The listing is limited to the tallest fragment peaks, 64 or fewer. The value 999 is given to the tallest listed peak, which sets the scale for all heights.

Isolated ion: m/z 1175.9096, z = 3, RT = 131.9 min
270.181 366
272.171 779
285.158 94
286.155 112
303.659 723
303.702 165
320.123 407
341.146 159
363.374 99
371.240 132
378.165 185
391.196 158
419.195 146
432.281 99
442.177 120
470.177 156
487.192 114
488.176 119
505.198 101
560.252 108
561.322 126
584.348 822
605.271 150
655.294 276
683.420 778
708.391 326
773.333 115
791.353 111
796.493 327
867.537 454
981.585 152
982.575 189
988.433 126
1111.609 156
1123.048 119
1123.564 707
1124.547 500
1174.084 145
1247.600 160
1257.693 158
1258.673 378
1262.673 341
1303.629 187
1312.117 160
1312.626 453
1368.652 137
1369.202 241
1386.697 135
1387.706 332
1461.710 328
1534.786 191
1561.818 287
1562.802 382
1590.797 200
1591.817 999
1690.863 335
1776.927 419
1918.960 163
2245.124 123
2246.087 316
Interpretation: GQFGDVWIEFTPNEEGKGFEFEN[Deamidated]AIVGGVVPR
ID confidence: 95%
Alternatives: -
Mass error: +5.1 ppm
Share of listed intensity explained: 63%
Stretches of unproven order: G1-D5, P12-E15, G16-K17, G27-V29, P31-R32
Identified fragments: 270.181 IVG internal, 272.171 y2, 286.155 VW internal, 320.123 FGD internal, 341.146 PNE internal, 371.240 y3, 378.165 EFT internal, 487.192 b5-H2O, 488.176 b5-NH3, 505.198 b5, 584.348 y6, 683.420 y7, 773.333 b7-NH3, 796.493 y8, 867.537 y9, 982.575 y10, 1111.609 y11, 1123.564 y21^2+, 1174.084 y22^2+, 1247.600 y23^2+, 1258.673 y12, 1303.629 y24-NH3^2+, 1312.117 y24^2+, 1312.626 y24^2+ isotope, 1368.652 y25^2+, 1387.706 y13, 1461.710 y26^2+, 1534.786 y14, 1591.817 y15, 1776.927 y17, 2246.087 y21

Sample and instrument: Sample from Streptococcus mutans serotype C. Recorded for this sample: material: cytoplasmic membrane; medium: Terleckyj defined medium; genotype: wild type. Digested with trypsin. MS/MS acquired on Q Exactive HF.